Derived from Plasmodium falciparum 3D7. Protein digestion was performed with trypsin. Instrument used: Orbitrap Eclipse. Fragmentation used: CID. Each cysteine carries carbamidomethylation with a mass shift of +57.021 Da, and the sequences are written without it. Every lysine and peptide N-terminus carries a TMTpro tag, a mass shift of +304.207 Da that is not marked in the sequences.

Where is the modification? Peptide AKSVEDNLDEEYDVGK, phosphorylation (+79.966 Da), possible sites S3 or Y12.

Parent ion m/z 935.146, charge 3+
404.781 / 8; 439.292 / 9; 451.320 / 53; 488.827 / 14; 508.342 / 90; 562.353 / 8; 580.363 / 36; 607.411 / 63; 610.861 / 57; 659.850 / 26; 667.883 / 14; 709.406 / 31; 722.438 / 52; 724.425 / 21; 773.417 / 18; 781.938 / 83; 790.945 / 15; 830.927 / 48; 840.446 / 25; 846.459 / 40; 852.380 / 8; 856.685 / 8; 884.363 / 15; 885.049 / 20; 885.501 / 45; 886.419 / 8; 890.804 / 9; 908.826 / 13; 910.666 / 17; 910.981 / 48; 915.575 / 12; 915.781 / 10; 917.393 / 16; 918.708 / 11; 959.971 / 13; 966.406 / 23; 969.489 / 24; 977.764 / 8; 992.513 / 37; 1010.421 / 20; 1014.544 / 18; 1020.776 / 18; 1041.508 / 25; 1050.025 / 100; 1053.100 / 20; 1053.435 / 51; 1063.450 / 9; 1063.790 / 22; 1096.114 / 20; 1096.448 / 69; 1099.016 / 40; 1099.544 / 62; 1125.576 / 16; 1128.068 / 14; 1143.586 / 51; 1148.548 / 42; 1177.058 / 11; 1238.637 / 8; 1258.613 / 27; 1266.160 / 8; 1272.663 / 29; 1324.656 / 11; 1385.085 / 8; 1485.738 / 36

Site assignment: S3 (AKS[Phospho]VEDNLDEEYDVGK). Checked against b9++ at 830.927, y5+ at 885.501 and y7+ at 1143.586: S3 fits, no fit for Y12.

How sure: 99%
Peak identities: 404.781 -> b2++; 439.292 -> b3-H3PO4++; 451.320 -> y1+; 488.827 -> b4-H3PO4++; 508.342 -> y2+; 607.411 -> y3+; 610.861 -> b6-H3PO4++; 659.850 -> b6++; 667.883 -> b7-H3PO4++; 722.438 -> y4+; 724.425 -> b8-H3PO4++; 773.417 -> b8++; 781.938 -> b9-H3PO4++; 830.927 -> b9++; 846.459 -> b10-H3PO4++; 885.501 -> y5+; 910.981 -> b11-H3PO4++; 959.971 -> b11++; 992.513 -> b12-H3PO4++; 1014.544 -> y6+; 1041.508 -> b12++; 1050.025 -> b13-H3PO4++; 1099.016 -> b13++; 1125.576 -> y7-H2O+; 1128.068 -> b15-H3PO4++; 1143.586 -> y7+; 1148.548 -> b14++; 1177.058 -> b15++; 1258.613 -> y8+; 1485.738 -> y10+